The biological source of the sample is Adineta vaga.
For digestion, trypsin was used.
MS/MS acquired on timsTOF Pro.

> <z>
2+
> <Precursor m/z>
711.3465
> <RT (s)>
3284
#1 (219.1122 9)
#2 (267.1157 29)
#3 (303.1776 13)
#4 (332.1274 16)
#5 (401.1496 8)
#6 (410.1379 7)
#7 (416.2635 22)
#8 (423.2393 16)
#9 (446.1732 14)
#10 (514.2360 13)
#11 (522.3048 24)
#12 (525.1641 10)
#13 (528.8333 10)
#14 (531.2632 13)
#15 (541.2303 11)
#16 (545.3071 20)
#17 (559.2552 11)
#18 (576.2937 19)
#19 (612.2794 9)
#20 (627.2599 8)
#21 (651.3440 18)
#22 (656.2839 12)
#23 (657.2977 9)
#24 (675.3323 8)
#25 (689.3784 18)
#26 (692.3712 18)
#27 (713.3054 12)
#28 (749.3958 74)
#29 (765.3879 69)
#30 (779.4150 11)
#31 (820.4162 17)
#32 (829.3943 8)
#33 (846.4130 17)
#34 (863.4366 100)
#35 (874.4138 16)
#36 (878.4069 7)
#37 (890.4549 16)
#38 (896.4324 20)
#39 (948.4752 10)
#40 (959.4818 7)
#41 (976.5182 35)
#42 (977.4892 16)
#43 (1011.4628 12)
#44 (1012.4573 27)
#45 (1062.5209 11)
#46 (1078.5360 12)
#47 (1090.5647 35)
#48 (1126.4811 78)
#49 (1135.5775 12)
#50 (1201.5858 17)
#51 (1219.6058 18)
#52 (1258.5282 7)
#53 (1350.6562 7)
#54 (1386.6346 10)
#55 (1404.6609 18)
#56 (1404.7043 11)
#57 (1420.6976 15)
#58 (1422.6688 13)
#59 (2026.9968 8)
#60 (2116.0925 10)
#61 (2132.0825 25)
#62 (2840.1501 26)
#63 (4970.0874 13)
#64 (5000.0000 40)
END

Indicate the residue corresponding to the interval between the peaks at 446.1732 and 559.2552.
For a gap of 113.0820, the match is leucine or isoleucine (L/I), with residue mass 113.0841.

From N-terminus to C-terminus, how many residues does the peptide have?
Residue count: 13.

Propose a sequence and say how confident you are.
* AMENLNGFELAGR, very strong, 99%

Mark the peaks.
y3 = 303.1776; y4 = 416.2635; y5 = 545.3071; y6 = 692.3712; y7 = 749.3958; y8 = 863.4366; y9 = 976.5182; y10 = 1090.5647; y11 = 1219.6058; y12 = 1350.6562; b3 = 332.1274; b4 = 446.1732; b5 = 559.2552; y8-NH3 = 846.4130; y11-H2O = 1201.5858; a5 = 531.2632
Probably mixed in: YMDDMNEVFTR (2+), giving b3 = 410.1379; y4 = 522.3048; b4 = 525.1641; y5 = 651.3440; y6 = 765.3879; y7 = 896.4324; y8 = 1011.4628; y9 = 1126.4811